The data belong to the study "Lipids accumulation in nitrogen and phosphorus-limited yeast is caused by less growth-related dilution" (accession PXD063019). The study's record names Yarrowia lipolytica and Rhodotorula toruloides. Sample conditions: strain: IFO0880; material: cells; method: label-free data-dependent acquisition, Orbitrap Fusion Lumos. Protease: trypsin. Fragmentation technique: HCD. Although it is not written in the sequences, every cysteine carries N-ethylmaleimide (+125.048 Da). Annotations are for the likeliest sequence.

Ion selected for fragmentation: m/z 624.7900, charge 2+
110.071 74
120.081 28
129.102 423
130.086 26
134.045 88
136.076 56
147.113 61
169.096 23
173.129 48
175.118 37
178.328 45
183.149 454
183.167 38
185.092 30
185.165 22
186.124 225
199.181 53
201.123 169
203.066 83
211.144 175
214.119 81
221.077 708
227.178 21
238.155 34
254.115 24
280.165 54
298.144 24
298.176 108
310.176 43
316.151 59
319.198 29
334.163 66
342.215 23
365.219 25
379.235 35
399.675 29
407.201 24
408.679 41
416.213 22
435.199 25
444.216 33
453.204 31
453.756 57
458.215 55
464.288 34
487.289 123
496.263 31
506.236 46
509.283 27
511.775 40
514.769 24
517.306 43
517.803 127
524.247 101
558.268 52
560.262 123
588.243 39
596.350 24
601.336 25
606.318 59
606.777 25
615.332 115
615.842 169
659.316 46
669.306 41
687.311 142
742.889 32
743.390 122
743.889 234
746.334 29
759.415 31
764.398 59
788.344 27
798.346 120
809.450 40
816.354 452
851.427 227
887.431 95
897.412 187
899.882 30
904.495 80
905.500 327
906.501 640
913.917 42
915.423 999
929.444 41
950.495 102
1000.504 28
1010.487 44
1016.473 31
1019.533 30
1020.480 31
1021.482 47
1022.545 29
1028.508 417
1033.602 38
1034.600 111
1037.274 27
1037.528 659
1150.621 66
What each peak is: y1 +D 134.05 | y2 +S 221.08 | y3 +L 334.16 | b3 +EVS 316.15 | b4 +H 453.20 | b5 +A 524.25 | b6 +Y 687.31 | b7 +E 816.35 | b7++ 408.68 | b8 +V 915.42 | b8++ 458.22 | b9 +L 1028.51 | b10++ +S 558.27 | y2-H2O 203.07 | b3-H2O 298.14 | b4-H2O 435.20 | b5-H2O 506.24 | b6-H2O 669.31 | b7-H2O 798.35 | b7-H2O++ 399.68 | b8-H2O 897.41 | b9-H2O 1010.49 | a2 201.12 | a6 659.32 | a8 887.43 | Imm-H 110.07 | Imm-Y 136.08
Top candidate: EVSHAYEVLSD
Match probability: 99%
Runners-up: n/a
Modifications: none; Molecular formula: C54H81N13O21; Calculated mass: 1247.5670 Da; Explained intensity: 40%; Backbone bonds with an ion: 8 of 10; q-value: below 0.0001; Observed mass: 1247.565 Da; Specificity: one end was not made by the enzyme; Order taken from the database: E1-S3